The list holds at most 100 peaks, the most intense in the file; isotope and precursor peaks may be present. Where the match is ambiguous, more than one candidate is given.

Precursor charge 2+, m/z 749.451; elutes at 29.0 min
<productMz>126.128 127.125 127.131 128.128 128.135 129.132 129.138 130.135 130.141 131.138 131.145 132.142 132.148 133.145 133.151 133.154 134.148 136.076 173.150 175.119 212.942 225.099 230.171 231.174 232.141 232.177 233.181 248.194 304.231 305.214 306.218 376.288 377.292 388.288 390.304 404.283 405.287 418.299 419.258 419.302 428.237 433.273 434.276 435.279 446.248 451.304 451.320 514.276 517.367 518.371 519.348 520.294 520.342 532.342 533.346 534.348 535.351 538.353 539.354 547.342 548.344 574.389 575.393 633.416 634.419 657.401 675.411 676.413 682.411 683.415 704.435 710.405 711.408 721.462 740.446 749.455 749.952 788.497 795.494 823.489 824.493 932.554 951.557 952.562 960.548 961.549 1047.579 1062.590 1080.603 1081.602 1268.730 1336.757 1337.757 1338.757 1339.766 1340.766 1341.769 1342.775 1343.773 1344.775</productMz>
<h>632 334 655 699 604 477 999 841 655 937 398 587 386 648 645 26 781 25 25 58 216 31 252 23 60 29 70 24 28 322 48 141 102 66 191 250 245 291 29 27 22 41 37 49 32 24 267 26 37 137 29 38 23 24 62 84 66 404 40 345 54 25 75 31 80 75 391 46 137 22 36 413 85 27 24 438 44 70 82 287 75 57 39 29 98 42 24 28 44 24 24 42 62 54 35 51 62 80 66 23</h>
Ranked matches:
1. [TMTpro]-IEYIHSK[TMTpro]: 0.80
2. [TMTpro]-IEYLHSK[TMTpro]: 0.20
Leucine and isoleucine cannot be told apart here.
Neutral mass: 1496.887 Da
Fragment ions for the leading candidate:
* 126.13 = tag reporter
* 127.13 = tag reporter
* 127.13 = tag reporter
* 128.13 = tag reporter
* 128.14 = tag reporter
* 129.13 = tag reporter
* 129.14 = tag reporter
* 130.14 = tag reporter
* 130.14 = tag reporter
* 131.14 = tag reporter
* 131.15 = tag reporter
* 132.14 = tag reporter
* 132.15 = tag reporter
* 133.15 = tag reporter
* 133.15 = tag reporter
* 133.15 = tag reporter
* 134.15 = tag reporter
* 136.08 = immonium Y
* 225.10 = int. HS
* 305.21 = tag ion
* 306.22 = tag ion M+1
* 390.30 = a1
* 418.30 = b1
* 419.30 = b1 M+1
* 451.32 = y1
* 519.35 = a2
* 520.34 = y2-H2O
* 538.35 = y2
* 539.35 = y2 M+1
* 547.34 = b2
* 548.34 = b2 M+1
* 657.40 = y3-H2O
* 675.41 = y3
* 676.41 = y3 M+1
* 682.41 = a3
* 683.42 = a3 M+1
* 710.41 = b3
* 711.41 = b3 M+1
* 740.45 = prec-H2O++
* 749.46 = prec++
* 749.95 = prec++ M+1
* 788.50 = y4
* 795.49 = a4
* 823.49 = b4
* 824.49 = b4 M+1
* 932.55 = a5
* 951.56 = y5
* 952.56 = y5 M+1
* 960.55 = b5
* 961.55 = b5 M+1
* 1047.58 = b6
* 1062.59 = y6-H2O
* 1080.60 = y6
* 1081.60 = y6 M+1

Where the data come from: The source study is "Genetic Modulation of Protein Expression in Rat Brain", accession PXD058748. The sample was obtained from Rattus norvegicus. The proteins had been digested by trypsin. Instrument used: Orbitrap Fusion. Fragmentation used: HCD.